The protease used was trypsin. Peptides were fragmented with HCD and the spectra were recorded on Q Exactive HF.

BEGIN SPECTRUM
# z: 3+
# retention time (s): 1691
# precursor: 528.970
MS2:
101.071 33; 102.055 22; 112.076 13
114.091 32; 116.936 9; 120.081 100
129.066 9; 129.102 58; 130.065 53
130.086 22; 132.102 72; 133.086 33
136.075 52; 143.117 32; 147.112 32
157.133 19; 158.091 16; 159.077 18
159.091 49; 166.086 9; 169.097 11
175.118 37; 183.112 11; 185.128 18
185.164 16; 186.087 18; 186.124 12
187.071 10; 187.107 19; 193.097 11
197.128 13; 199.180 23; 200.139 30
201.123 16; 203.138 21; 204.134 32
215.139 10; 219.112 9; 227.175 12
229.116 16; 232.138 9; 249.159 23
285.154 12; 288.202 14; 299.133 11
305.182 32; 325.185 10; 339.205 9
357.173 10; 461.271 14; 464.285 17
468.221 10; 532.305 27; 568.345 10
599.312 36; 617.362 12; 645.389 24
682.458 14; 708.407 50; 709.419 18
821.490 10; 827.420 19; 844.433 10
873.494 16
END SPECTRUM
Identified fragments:
147.112: y1 +K
204.134: y2 +G
305.182: y3 +T
461.271: y5 +GV
532.305: y6 +A
645.389: y7 +L
873.494: y9 +DI
129.066: b1 +(cam)-A
186.087: b2 +G
285.154: b3 +V
599.312: b6 +SNL
827.420: b8 +LD
129.102: y1-H2O
130.086: y1-NH3
186.124: y2-H2O
187.107: y2-NH3
468.221: b5-H2O
101.071: a1
158.091: a2
Peptide: (cam)-AGVSNLLDILAGVTGK
How sure: probable
Next best: nothing close
PTMs: carbamidomethylation on the N-terminus
Share of listed intensity explained: 30%
Backbone bonds with an ion: 12 of 15
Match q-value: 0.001
Observed mass: 1583.888 Da